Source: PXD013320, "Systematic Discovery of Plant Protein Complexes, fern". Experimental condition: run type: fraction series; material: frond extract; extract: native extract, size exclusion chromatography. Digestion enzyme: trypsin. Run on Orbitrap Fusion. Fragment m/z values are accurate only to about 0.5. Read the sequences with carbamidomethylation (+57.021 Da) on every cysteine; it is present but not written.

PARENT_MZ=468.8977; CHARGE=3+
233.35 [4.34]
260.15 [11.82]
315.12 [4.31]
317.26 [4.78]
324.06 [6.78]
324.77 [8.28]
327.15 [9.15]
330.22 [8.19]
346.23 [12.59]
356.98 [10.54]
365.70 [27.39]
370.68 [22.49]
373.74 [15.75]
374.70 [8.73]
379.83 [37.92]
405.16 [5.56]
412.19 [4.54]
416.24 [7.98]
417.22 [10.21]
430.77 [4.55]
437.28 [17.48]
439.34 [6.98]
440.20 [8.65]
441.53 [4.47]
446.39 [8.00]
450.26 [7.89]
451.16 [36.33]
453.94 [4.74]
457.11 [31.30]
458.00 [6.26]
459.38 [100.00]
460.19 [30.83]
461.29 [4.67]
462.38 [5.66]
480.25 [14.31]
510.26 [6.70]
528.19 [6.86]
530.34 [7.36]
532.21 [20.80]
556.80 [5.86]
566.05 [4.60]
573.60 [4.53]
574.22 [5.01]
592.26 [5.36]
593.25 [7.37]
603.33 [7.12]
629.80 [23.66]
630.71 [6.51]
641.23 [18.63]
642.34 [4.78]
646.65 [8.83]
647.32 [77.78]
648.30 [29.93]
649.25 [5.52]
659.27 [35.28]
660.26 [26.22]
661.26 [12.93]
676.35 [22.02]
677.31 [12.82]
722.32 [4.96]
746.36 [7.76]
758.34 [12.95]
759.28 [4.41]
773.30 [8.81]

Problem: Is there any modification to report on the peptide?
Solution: None to report.

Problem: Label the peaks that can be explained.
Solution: 647.32 is y6 | 379.83 is b6 2+ | 659.27 is b5 | 648.30 is y6 13C | 370.68 is b6-H2O 2+ | 532.21 is y5 | 641.23 is b5-H2O | 437.28 is b7 2+ | 373.74 is y7 2+ | 758.34 is b6 | 346.23 is y3 | 417.22 is y4 | 330.22 is b5 2+ | 746.36 is y7 | 530.34 is b9 2+ | 439.34 is y8 2+ | 528.19 is b4 | 510.26 is b4-H2O | 759.28 is b6 13C

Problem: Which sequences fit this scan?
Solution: ERIEMVDDAAQK (confidence 0.99)

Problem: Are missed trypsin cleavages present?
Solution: 1, namely after R2.